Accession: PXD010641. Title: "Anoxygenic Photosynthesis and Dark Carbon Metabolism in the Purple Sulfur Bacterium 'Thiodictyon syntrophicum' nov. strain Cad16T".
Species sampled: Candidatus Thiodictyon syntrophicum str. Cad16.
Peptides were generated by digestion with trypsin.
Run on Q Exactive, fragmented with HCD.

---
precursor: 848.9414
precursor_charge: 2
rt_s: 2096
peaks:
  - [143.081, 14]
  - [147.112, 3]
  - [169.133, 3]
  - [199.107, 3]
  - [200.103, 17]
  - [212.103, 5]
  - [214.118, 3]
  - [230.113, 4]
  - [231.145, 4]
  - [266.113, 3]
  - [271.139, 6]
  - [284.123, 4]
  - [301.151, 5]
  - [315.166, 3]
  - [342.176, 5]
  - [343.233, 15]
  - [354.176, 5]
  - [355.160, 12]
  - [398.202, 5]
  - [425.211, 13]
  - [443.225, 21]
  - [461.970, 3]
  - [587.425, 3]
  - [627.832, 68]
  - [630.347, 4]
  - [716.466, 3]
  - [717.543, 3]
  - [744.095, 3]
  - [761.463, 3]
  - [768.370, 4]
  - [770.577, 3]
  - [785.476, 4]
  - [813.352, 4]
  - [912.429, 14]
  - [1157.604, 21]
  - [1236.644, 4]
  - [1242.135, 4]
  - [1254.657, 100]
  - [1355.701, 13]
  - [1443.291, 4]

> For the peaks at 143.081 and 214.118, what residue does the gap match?
The match is alanine (A): gap 71.037, residue mass 71.037.

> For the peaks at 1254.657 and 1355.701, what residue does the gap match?
Observed difference: 101.044. Matching residue: threonine (T). Residue mass: 101.048.

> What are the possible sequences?
AAAQTPPTETVSAEPVK
Est. probability: 99%

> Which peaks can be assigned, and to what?
147.112 (y1); 343.233 (y3); 630.347 (y6); 1157.604 (y11); 1254.657 (y12); 627.832 (y12^2); 1355.701 (y13); 143.081 (b2); 214.118 (b3); 342.176 (b4); 443.225 (b5); 1236.644 (y12-H2O); 425.211 (b5-H2O); 199.107 (internal TP); 200.103 (internal AQ); 212.103 (internal QT-H2O); 230.113 (internal QT); 271.139 (internal AAQ); 301.151 (internal AQT); 398.202 (internal AQTP)

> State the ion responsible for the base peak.
The identity of the m/z 1254.657 peak is y12: the last 12 residues (PPTETVSAEPVK), charge 1+.

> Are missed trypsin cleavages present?
Missed sites: 0.

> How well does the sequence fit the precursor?
We calculate m/z 848.9412, so the error is +0.2 ppm.

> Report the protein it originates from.
Uncharacterized protein (THSYN_11810, A0A2K8U7N5), residues 117 to 133.